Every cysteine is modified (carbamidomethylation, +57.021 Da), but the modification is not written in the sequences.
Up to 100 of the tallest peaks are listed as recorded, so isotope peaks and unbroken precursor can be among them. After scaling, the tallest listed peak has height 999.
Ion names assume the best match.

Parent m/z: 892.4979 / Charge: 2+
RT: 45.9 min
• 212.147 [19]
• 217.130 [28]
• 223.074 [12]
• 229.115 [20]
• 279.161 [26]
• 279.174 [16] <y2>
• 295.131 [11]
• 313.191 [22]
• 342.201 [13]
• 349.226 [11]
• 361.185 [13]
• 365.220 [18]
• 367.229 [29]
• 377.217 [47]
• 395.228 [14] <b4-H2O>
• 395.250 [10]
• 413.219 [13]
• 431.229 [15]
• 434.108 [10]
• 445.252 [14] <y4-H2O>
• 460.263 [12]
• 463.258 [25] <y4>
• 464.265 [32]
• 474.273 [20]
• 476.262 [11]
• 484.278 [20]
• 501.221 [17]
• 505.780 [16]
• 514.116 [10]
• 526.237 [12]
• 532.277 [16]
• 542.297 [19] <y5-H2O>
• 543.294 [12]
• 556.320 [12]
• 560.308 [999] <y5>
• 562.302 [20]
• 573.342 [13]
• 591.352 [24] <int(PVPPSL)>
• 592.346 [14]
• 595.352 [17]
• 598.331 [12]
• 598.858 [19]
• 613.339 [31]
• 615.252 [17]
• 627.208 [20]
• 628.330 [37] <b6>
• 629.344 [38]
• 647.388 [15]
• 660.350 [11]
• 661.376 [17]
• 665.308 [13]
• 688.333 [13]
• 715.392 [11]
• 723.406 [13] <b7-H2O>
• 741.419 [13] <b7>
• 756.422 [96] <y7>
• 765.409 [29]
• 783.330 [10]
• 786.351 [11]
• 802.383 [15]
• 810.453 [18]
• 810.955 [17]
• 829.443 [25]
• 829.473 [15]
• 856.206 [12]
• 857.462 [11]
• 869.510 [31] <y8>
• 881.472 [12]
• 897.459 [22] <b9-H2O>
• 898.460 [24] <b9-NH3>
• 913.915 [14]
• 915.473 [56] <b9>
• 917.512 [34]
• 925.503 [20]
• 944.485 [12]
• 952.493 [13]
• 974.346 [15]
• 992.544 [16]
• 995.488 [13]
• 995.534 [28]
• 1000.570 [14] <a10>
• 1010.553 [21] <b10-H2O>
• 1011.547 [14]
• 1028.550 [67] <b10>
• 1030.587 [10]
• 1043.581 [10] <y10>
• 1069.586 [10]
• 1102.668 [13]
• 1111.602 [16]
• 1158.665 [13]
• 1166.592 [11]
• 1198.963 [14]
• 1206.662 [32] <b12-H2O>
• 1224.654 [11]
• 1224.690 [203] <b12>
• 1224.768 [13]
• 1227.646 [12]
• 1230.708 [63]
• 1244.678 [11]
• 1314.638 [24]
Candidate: LPTTNTLSSLPVPPSLF (confidence 45%); alternatively LPTTNTISSLPVPPSLF (confidence 45%)
Neutral mass: 1782.981 Da

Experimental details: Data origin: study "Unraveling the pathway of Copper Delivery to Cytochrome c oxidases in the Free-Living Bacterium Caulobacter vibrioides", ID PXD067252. The sample was prepared from Caulobacter vibrioides NA1000. The sample: strain: NA1000; material: whole cells. Peptides were generated by digestion with trypsin. Spectra from timsTOF Pro.